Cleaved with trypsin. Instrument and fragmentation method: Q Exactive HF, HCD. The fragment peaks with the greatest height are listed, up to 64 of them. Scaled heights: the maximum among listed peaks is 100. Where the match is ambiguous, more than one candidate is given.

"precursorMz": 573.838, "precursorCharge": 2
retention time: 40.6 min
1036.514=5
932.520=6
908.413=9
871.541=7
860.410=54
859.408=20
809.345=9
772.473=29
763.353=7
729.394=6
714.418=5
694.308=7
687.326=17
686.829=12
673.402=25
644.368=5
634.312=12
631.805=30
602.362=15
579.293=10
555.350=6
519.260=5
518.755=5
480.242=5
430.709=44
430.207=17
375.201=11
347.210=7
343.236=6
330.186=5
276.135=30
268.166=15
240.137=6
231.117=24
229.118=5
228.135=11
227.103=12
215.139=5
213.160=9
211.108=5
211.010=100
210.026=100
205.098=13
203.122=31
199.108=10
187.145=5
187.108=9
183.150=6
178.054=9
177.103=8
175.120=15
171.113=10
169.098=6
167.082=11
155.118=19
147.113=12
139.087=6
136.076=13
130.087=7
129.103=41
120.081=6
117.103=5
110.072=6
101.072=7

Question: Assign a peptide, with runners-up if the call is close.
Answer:
1. GFAVVAGEIRK (secure, 99%)

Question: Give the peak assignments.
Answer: 147.113 = y(1), 602.362 = y(5), 673.402 = y(6), 772.473 = y(7), 871.541 = y(8), 205.098 = b(2), 276.135 = b(3), 375.201 = b(4), 129.103 = y(1)-18, 130.087 = y(1)-17, 177.103 = a(2), 347.210 = a(4), 120.081 = F immonium
Probably co-isolated: VMVQPEKVDDGEAFR (3+), giving 175.120 = y(1), 231.117 = b(2), 330.186 = b(3), 579.293 = y(5), 809.345 = y(7), 908.413 = y(8), 1036.514 = y(9)